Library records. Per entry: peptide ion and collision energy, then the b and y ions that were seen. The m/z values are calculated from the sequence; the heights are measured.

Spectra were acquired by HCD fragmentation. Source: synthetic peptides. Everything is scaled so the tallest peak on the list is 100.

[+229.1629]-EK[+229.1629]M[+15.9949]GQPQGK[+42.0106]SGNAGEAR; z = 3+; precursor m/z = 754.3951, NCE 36
{175.119, 42} y1
{246.156, 100} y2
{358.739, 11} b2++
{359.213, 20} b1
{432.220, 16} y4
{503.257, 15} y5
{524.797, 88} b5++
{607.300, 68} y12++
{617.300, 8} y6
{637.352, 23} b7++
{665.863, 11} b8++
{674.322, 37} y7
{716.471, 11} b2
{750.916, 16} b9++
{761.354, 77} y8
{879.964, 10} b12++
{931.459, 25} y9
{988.481, 97} y10
{1008.515, 10} b15++
{1048.586, 23} b5
{1116.539, 20} y11
{1213.592, 93} y12
{1398.672, 9} y14

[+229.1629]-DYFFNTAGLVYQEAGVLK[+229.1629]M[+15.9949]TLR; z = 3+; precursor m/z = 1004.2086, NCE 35
{175.119, 45} y1
{288.203, 23} y2
{345.197, 77} b1
{389.251, 18} y3
{503.818, 5} y6++
{508.260, 55} b2
{581.863, 9} y8++
{617.381, 18} y9++
{655.329, 73} b3
{681.902, 5} y10++
{745.932, 9} y11++
{802.397, 50} b4
{827.463, 18} y12++
{876.998, 9} y13++
{893.544, 5} y5
{916.440, 45} b5
{962.050, 5} y15++
{1006.628, 9} y6
{1017.488, 27} b6
{1088.525, 32} b7
{1105.114, 5} y18++
{1145.547, 100} b8
{1162.718, 14} y8
{1178.648, 5} y19++
{1233.755, 9} y9
{1238.170, 5} b18++
{1258.631, 50} b9
{1357.699, 32} b10
{1362.798, 9} y10
{1490.856, 9} y11
{1520.762, 9} b11
{1653.920, 9} y12

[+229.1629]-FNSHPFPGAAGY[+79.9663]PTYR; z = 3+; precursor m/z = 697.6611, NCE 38
{175.119, 20} y1
{338.182, 9} y2
{358.190, 82} b4++
{377.239, 10} b1
{406.716, 13} b5++
{439.230, 1} y3
{454.189, 3} y7++
{480.250, 16} b6++
{491.282, 24} b2
{536.283, 25} y4
{557.288, 3} b8++
{566.745, 28} y10++
{578.314, 86} b3
{592.806, 2} b9++
{628.325, 2} b10++
{640.279, 2} y11++
{656.835, 2} b11++
{715.372, 100} b4
{779.312, 4} y5
{812.425, 3} b5
{836.334, 22} y6
{907.371, 19} y7
{959.494, 6} b6
{978.408, 11} y8
{1035.430, 24} y9
{1132.482, 62} y10
{1279.551, 3} y11
{1376.604, 3} y12

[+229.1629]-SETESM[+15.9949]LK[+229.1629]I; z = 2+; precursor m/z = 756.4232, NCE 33
{317.202, 39} b1
{446.245, 70} b2
{489.360, 47} y2
{547.292, 27} b3
{602.444, 29} y3
{676.335, 58} b4
{690.876, 100} b8++
{763.367, 32} b5
{836.511, 12} y5
{910.403, 12} b6
{1023.487, 11} b7
{1066.602, 10} y7

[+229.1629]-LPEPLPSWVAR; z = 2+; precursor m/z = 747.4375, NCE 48
{175.119, 100} y1
{246.156, 22} y2
{343.254, 100} b1
{345.224, 12} y3
{358.198, 3} y6++
{440.307, 5} b2
{531.304, 8} y4
{569.350, 35} b3
{618.336, 6} y5
{666.402, 4} b4
{715.389, 22} y6
{828.473, 3} y7
{925.525, 32} y8
{963.571, 2} b7
{1054.568, 2} y9
{1151.621, 9} y10

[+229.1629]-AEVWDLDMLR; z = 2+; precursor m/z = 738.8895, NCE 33
{175.119, 43} y1
{288.203, 4} y2
{301.207, 19} b1
{419.243, 100} y3
{430.250, 36} b2
{529.318, 27} b3
{534.270, 4} y4
{647.354, 75} y5
{715.398, 13} b4
{762.381, 7} y6
{830.425, 67} b5
{943.509, 5} b6
{948.461, 10} y7
{1047.529, 9} y8
{1058.536, 44} b7
{1176.572, 7} y9
{1189.576, 9} b8
{1302.660, 5} b9

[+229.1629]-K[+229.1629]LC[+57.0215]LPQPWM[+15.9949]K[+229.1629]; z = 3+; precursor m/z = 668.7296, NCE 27
{376.276, 6} y1
{403.725, 41} y4++
{430.775, 12} b3++
{487.317, 44} b4++
{516.281, 24} y6++
{523.311, 6} y2
{535.843, 6} b5++
{599.873, 100} b6++
{648.399, 3} b7++
{709.390, 3} y3
{741.439, 6} b8++
{806.443, 24} y4
{973.627, 9} b4
{1031.555, 6} y6
{1198.738, 6} b6

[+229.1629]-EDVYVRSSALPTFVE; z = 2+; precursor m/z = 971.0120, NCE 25
{247.129, 3} y2
{359.213, 8} b1
{394.197, 3} y3
{474.240, 35} b2
{573.308, 8} b3
{583.306, 3} b8++
{592.298, 43} y5
{618.825, 2} b9++
{675.367, 21} b10++
{705.382, 6} y6
{723.893, 6} b11++
{736.371, 5} b4
{774.417, 17} b12++
{835.440, 5} b5
{847.951, 56} b13++
{897.485, 100} b14++
{991.541, 2} b6
{1106.584, 2} y10
{1236.642, 2} b9
{1349.726, 14} b10
{1368.716, 2} y12
{1467.784, 5} y13

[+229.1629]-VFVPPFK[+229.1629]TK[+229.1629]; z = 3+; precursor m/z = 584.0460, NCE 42
{329.239, 62} b1
{376.276, 22} y1
{417.794, 4} y3++
{476.307, 100} b2
{477.323, 35} y2
{491.328, 4} y4++
{539.855, 33} y5++
{575.375, 59} b3
{588.381, 98} y6++
{637.407, 3} b7++
{637.915, 6} y7++
{672.428, 2} b4
{711.450, 3} y8++
{834.581, 4} y3
{981.650, 4} y4
{1078.703, 12} y5
{1175.755, 20} y6

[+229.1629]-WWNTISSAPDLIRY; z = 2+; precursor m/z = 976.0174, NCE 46
{182.081, 3} y1
{338.182, 19} y2
{416.250, 100} b1
{451.266, 9} y3
{564.350, 63} y4
{602.329, 24} b2
{716.372, 40} b3
{776.430, 7} y6
{817.419, 32} b4
{847.467, 6} y7
{885.480, 2} b13++
{930.503, 7} b5
{1017.536, 5} b6
{1021.531, 4} y9
{1104.568, 2} b7
{1134.615, 4} y10

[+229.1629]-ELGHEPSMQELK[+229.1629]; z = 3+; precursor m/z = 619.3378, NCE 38
{245.184, 2} y2++
{333.692, 92} b4++
{359.213, 26} b1
{373.734, 2} y4++
{376.276, 90} y1
{398.214, 91} b5++
{439.254, 2} y5++
{446.740, 43} b6++
{472.297, 21} b2
{489.360, 82} y2
{490.256, 41} b7++
{529.318, 100} b3
{531.297, 22} y7++
{555.776, 5} b8++
{618.402, 71} y3
{619.805, 9} b9++
{666.377, 64} b4
{684.327, 4} b10++
{746.461, 49} y4
{795.420, 66} b5
{877.501, 22} y5
{964.534, 20} y6
{979.505, 2} b7
{1061.586, 22} y7
{1110.545, 2} b8

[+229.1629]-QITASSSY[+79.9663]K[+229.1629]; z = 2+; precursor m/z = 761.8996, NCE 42
{358.229, 100} b1
{376.276, 25} y1
{471.313, 33} b2
{572.361, 26} b3
{619.305, 7} y2
{643.398, 14} b4
{706.337, 10} y3
{730.430, 12} b5
{793.369, 9} y4
{817.462, 6} b6
{880.401, 13} y5
{904.494, 4} b7
{951.439, 9} y6
{1052.486, 13} y7
{1165.570, 6} y8

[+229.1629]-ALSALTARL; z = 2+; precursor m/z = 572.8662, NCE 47
{132.102, 4} y1
{288.203, 8} y2
{301.207, 100} b1
{359.240, 8} y3
{414.291, 34} b2
{460.288, 11} y4
{501.323, 68} b3
{507.319, 5} b8++
{572.361, 99} b4
{573.372, 32} y5
{644.409, 4} y6
{685.445, 31} b5
{731.441, 14} y7
{786.492, 7} b6
{844.525, 5} y8

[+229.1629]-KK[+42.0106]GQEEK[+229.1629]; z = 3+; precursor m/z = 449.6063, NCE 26
{264.689, 31} b2++
{293.200, 26} b3++
{317.684, 5} y3++
{357.229, 30} b4++
{376.276, 94} y1
{381.713, 5} y4++
{421.750, 28} b5++
{505.318, 100} y2
{528.371, 86} b2
{585.392, 30} b3
{634.361, 85} y3
{713.451, 10} b4
{762.419, 7} y4
{819.441, 17} y5